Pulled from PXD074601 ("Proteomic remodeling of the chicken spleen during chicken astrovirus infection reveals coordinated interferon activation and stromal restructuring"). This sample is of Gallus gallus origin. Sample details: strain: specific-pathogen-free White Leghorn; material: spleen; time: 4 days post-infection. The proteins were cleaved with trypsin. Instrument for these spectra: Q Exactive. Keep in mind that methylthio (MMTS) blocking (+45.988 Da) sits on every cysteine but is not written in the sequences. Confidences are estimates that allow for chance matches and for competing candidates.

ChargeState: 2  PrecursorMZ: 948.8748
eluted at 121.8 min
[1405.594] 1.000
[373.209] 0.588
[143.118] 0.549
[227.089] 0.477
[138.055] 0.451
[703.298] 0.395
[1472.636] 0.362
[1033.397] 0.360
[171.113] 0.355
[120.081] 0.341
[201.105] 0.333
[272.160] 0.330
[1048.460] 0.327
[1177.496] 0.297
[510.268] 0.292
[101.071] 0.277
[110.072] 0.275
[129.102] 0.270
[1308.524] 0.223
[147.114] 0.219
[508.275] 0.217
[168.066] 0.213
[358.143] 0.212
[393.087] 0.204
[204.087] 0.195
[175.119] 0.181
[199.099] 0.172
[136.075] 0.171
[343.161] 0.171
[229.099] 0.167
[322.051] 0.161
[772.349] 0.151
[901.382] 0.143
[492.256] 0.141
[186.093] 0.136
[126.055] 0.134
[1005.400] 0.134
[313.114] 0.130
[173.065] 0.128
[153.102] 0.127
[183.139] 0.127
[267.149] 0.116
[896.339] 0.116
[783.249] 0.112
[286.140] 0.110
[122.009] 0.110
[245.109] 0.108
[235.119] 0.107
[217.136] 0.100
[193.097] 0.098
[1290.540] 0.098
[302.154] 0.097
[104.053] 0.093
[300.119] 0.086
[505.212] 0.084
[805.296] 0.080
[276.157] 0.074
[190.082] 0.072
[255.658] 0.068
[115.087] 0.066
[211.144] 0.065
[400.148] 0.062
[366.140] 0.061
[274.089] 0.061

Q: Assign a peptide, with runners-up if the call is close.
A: AVDGCPMEFECIHPEK
Confidence: 99%

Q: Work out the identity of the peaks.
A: immonium M (104.053); immonium H (110.072); immonium F (120.081); y1-H2O (129.102); a2 (143.118); y1 (147.114); b2-H2O (153.102); b2 (171.113); int PM-CO (201.105); int PM (229.099); int HP (235.119); y2 (276.157); b3 (286.140); int DGC (322.051); b4 (343.161); int PME (358.143); y3 (373.209); int CIH (400.148); y4-H2O (492.256); int PMEF (505.212); y4 (510.268); y11^2 (703.298); y6 (772.349); int PMEFEC (783.249); y7 (901.382); y8 (1048.460); y9 (1177.496); y10-H2O (1290.540); y11 (1405.594)

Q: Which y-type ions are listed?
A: y1, y2, y3, y4, y6, y7, y8, y9 and y11.